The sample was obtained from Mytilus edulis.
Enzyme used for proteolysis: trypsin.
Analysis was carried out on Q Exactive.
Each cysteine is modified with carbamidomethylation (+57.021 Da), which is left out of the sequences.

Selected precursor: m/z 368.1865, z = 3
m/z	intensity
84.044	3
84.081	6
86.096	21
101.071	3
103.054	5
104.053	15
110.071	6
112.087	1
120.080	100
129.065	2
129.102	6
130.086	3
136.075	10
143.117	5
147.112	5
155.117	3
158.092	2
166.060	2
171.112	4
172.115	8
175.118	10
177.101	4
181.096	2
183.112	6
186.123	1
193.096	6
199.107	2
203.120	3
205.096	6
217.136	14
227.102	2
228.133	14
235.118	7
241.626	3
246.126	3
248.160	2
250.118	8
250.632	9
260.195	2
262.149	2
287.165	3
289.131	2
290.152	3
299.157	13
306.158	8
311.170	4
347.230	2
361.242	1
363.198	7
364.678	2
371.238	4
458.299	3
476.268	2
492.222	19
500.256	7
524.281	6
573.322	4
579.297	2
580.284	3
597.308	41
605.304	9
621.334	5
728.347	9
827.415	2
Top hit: FGAVMPHTSR - 0.99
Mods: none
Share of listed intensity explained: 59%
Bonds covered: 8 of 9
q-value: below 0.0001
Peak identities: 101.071 -> internal GA-CO | 104.053 -> imm(M) | 110.071 -> imm(H) | 112.087 -> imm(R-NH3) | 120.080 -> imm(F) | 129.065 -> internal GA | 143.117 -> internal AV-CO | 158.092 -> y1-NH3 | 171.112 -> internal AV | 175.118 -> y1 | 177.101 -> a2 | 205.096 -> b2 | 228.133 -> internal GAV | 235.118 -> internal PH | 241.626 -> y4-H2O²⁺ | 250.632 -> y4²⁺ | 262.149 -> y2 | 290.152 -> y5-H2O²⁺ | 299.157 -> y5²⁺ | 363.198 -> y3 | 364.678 -> y6²⁺ | 500.256 -> y4 | 579.297 -> y5-H2O | 580.284 -> y5-NH3 | 597.308 -> y5 | 728.347 -> y6 | 827.415 -> y7